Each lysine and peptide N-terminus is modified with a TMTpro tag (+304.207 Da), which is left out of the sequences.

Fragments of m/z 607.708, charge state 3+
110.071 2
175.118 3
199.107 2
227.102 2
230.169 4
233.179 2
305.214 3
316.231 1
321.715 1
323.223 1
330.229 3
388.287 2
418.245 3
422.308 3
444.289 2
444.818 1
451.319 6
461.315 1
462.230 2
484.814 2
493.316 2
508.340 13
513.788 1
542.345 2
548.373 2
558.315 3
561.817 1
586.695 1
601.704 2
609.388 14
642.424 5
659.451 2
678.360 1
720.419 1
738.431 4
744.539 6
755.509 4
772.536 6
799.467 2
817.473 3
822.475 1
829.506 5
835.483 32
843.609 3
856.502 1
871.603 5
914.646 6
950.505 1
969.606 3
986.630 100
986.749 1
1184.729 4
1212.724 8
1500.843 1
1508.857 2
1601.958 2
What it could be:
  RVVIVDPETGK - 99%
Elemental formula: C69[13C]14H143N17[15N]4O23
Monoisotopic mass: 1820.1017 Da
Explained intensity: 81%
Organism: Mus musculus
Order not shown by the fragments: none
Peak annotations: int. PE-CO at 199.107; int. PE at 227.102; cleaved tag at 305.214; b(3)-NH3++ at 321.715; b(3)++ at 330.229; y(5)++ at 418.245; y(1) at 451.319; b(1) at 461.315; b(6)-H2O++ at 484.814; y(2) at 508.340; b(7)++ at 542.345; p-H2O+++ at 601.704; y(3) at 609.388; b(3)-NH3 at 642.424; b(3) at 659.451; y(4)-H2O at 720.419; y(4) at 738.431; a(4) at 744.539; b(4)-NH3 at 755.509; b(4) at 772.536; y(5)-H2O at 817.473; y(5) at 835.483; a(5) at 843.609; b(5) at 871.603; y(6) at 950.505; b(6)-NH3 at 969.606; b(6) at 986.630; a(8) at 1184.729; b(8) at 1212.724

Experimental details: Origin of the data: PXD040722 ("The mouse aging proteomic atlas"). The material is from Mus musculus. Sample conditions: strain: C57BL/6J; genotype: wild type; mixed in run: ages 6, 15, 24 and 30 months. Proteolytic enzyme: trypsin. Acquisition was done on Orbitrap Fusion Lumos.